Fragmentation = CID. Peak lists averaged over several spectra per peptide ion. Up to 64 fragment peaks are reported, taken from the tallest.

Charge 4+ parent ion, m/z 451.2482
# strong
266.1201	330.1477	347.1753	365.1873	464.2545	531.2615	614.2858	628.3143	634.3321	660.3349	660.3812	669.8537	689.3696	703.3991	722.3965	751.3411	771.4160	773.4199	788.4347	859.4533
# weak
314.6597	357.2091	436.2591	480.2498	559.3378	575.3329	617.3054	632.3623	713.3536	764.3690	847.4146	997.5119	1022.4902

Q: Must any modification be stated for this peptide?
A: No, nothing to report.

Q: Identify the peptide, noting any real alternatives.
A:
* HQVVAGTLHHFTVEVK: 0.99

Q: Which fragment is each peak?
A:
266.12: b2
357.21: y3-H2O
365.19: b3
436.26: a4
464.25: b4
575.33: y5
634.33: y11(2+)
669.85: y12(2+)
722.40: y6
788.43: b8-H2O
859.45: y7

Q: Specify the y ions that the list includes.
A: y5, y6, y7, y11 and y12.

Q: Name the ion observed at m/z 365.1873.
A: The annotation at m/z 365.1873 is b3, which stands for the first 3 residues (HQV), charge 1+.

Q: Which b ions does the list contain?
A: b2, b3 and b4.